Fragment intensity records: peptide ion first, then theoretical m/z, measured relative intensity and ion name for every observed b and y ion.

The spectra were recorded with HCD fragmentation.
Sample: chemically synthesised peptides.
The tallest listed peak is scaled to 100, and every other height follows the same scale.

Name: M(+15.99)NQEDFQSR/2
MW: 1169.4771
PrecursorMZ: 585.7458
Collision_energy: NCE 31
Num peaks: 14
175.119 41 y1
262.086 68 b2
262.151 49 y2
390.144 24 b3
390.210 40 y3
455.207 7 y7++
519.187 4 b4
537.278 89 y4
634.214 5 b5
652.305 54 y5
781.282 2 b6
781.348 100 y6
909.406 77 y7
1023.449 43 y8

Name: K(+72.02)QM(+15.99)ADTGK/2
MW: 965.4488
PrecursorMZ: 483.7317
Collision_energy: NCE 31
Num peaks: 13
147.113 37 y1
204.134 36 y2
305.182 84 y3
329.182 51 b2
331.644 6 b5++
420.209 25 y4
476.217 24 b3
491.246 39 y5
547.254 12 b4
638.281 100 y6
662.281 29 b5
763.329 3 b6
766.340 12 y7

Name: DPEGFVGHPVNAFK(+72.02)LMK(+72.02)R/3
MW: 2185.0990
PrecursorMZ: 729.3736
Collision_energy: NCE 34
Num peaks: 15
175.119 84 y1
213.087 49 b2
342.130 24 b3
399.151 10 b4
506.276 22 y3
619.360 31 y4
742.906 14 y11++
819.476 30 y5
839.368 12 b8
922.996 35 y15++
966.544 16 y6
987.517 10 y16++
1037.581 20 y7
1151.624 34 y8
1347.745 100 y10

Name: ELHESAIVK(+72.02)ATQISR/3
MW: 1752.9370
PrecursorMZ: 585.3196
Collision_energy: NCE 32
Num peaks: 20
175.119 40 y1
262.151 17 y2
302.674 10 y5++
338.193 3 y6++
375.235 37 y3
380.193 13 b3
438.251 22 y7++
487.785 3 y8++
503.294 34 y4
509.235 13 b4
596.267 16 b5
604.341 73 y5
667.305 62 b6
675.378 100 y6
780.389 89 b7
790.420 2 b14++
875.495 44 y7
879.457 56 b8
974.563 20 y8
1079.573 5 b9

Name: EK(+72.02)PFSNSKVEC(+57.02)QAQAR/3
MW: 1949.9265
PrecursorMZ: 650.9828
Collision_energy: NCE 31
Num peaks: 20
175.119 59 y1
223.130 4 y4++
246.156 15 y2
287.159 5 y5++
330.166 16 b2
331.163 1 b5++
374.215 20 y3
431.701 3 b7++
445.252 33 y4
573.310 27 y5
609.804 10 b10++
753.848 1 b12++
762.865 12 y13++
789.367 1 b13++
862.394 100 b7
888.915 1 b15++
990.489 9 b8
1089.557 6 b9
1176.579 2 y10
1218.600 8 b10

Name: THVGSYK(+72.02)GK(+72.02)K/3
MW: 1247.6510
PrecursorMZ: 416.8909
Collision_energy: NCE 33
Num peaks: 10
147.113 25 y1
239.114 70 b2
302.687 13 y4++
338.182 49 b3
347.229 21 y2
395.204 9 b4
404.250 100 y3
482.236 17 b5
604.366 42 y4
645.299 7 b6

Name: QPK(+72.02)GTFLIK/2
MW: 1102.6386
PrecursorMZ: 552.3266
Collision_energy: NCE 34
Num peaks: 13
147.113 100 y1
226.119 9 b2
260.197 56 y2
373.281 18 y3
426.235 3 b3
439.771 9 y7++
488.297 28 y8++
520.349 14 y4
621.397 9 y5
678.419 83 y6
844.456 6 b7
878.535 35 y7
957.540 3 b8

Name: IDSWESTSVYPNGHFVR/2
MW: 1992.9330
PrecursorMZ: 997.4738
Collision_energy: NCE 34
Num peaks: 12
175.119 100 y1
229.118 9 b2
274.187 83 y2
316.150 10 b3
421.256 6 y3
826.432 47 y7
883.418 10 y15++
989.495 38 y8
1088.564 13 y9
1175.596 19 y10
1363.675 21 y12
1492.718 10 y13

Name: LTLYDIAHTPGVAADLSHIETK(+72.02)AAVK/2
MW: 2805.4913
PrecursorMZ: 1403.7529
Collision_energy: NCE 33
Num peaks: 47
147.113 6 y1
215.139 15 b2
246.181 8 y2
317.218 9 y3
328.223 8 b3
388.255 22 y4
491.286 4 b4
588.372 17 y5
606.313 45 b5
689.419 25 y6
719.397 11 b6
769.896 3 b15++
790.435 17 b7
818.462 33 y7
889.986 15 y17++
927.493 57 b8
931.546 17 y8
938.484 10 b18++
940.510 4 y18++
995.026 6 b19++
1009.039 9 y19++
1028.541 100 b9
1044.558 7 y20++
1059.547 11 b20++
1068.605 17 y9
1110.071 5 b21++
1155.637 20 y10
1182.615 5 b11
1210.129 5 b22++
1245.647 18 b23++
1268.721 27 y11
1281.166 15 b24++
1281.684 31 b12
1330.700 7 b25++
1352.721 3 b13
1383.748 8 y12
1423.758 3 b14
1454.785 13 y13
1525.822 15 y14
1538.785 14 b15
1624.891 4 y15
1651.869 6 b16
1681.912 8 y16
1738.901 6 b17
1778.965 88 y17
1875.960 5 b18
1880.012 18 y18

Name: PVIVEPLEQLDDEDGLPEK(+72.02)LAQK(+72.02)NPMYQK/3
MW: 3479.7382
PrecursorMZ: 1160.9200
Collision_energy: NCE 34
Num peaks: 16
147.113 27 y1
197.128 41 b2
275.171 20 y2
310.213 45 b3
409.281 22 b4
438.235 24 y3
538.324 39 b5
666.328 100 y5
780.371 53 y6
859.943 20 y13++
980.487 17 y7
1005.562 20 b9
1108.546 28 y8
1179.583 52 y9
1292.667 28 y10
1718.878 26 y13

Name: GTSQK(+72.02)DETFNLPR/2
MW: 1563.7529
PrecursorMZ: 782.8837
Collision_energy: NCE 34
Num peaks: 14
159.076 13 b2
175.119 26 y1
272.172 73 y2
374.167 6 b4
385.256 22 y3
499.299 27 y4
574.283 4 b5
646.367 27 y5
747.415 40 y6
876.457 49 y7
991.484 100 y8
1191.600 67 y9
1319.659 5 y10
1406.691 6 y11